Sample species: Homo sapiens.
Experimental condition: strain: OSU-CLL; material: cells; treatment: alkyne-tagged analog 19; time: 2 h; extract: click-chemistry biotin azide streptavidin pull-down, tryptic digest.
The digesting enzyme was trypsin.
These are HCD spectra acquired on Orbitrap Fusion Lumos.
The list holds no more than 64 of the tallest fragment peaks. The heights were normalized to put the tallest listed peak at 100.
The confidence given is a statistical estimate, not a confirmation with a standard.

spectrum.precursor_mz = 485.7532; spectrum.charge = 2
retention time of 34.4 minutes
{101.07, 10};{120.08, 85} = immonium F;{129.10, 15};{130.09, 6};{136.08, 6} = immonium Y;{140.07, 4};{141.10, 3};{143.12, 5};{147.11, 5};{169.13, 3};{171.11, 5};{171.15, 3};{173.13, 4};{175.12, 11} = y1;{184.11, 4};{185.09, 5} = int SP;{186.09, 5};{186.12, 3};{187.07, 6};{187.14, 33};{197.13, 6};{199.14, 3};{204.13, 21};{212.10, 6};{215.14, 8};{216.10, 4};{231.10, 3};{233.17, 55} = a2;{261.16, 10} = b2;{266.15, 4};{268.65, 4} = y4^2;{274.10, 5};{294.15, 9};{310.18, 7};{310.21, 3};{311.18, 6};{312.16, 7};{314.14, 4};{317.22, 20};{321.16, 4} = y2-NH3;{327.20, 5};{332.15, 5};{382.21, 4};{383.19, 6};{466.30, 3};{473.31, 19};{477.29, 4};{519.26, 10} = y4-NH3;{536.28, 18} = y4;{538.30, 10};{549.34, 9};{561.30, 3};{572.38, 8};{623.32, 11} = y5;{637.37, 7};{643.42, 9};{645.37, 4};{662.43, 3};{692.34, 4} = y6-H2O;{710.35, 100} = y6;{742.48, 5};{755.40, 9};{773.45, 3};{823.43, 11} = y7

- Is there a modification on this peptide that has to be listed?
  No, none.

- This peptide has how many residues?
  Length: 8 residues.

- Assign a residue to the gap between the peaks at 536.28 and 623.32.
  The interval measures 87.04 and matches serine (S), residue mass 87.03.

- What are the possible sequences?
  {"FLSSPTYR": "high, 99%"}

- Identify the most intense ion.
  That's y6 at m/z 710.35, in other words the last 6 residues (SSPTYR), charge 1+.